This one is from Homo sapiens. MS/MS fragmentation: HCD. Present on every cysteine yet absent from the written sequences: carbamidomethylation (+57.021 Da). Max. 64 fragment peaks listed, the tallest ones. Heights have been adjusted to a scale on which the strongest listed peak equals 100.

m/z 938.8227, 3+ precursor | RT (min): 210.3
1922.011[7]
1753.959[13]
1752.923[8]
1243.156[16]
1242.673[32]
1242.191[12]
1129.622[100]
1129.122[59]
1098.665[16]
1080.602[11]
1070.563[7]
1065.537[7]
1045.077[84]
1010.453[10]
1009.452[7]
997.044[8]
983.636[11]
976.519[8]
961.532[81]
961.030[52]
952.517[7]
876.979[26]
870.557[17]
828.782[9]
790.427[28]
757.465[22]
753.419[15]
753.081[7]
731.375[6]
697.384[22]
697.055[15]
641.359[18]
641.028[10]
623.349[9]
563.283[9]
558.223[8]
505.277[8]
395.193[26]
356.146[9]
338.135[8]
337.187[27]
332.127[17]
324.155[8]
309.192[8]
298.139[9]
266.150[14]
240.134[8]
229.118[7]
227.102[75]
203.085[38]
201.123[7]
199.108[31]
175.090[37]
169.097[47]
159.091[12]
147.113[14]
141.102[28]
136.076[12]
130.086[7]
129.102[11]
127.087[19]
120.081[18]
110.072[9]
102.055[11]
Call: AMEPEPAPAPAPEEWLDILGNGLLRK
Confidence: highly likely
Modifications: none | Matched intensity: 59% | Backbone bonds with an ion: 12 of 25 | Protein: Peptidyl-prolyl cis-trans isomerase FKBP8 (FKBP8, Q14318) | Protein positions: 79-104 | Protein's organism: Homo sapiens | Observed mass: 2813.446 Da | Order taken from the database: A1-M2, P4-E5, P8-A9, P10-A11, P12-L16, G20-R25
Peak identities: 147.113 y1 | 757.465 y7 | 870.557 y8 | 983.636 y9 | 1098.665 y10 | 876.979 y15^2 | 961.030 y17^2 | 1045.077 y19^2 | 1080.602 y20^2 | 1129.122 y21^2 | 203.085 b2 | 332.127 b3 | 558.223 b5 | 129.102 y1-H2O | 130.086 y1-NH3 | 952.517 y17-NH3^2 | 175.090 a2 | 240.134 internal-APA | 266.150 internal-PAP | 298.139 internal-EPA | 324.155 internal-PEP | 337.187 internal-PAPA | 338.135 internal-EPE-H2O | 356.146 internal-EPE | 395.193 internal-PEPA | 505.277 internal-PAPAPA | 563.283 internal-PEPAPA | 102.055 imm(E) | 159.091 imm(W) | 961.532 y17^2 isotope | 1129.622 y21^2 isotope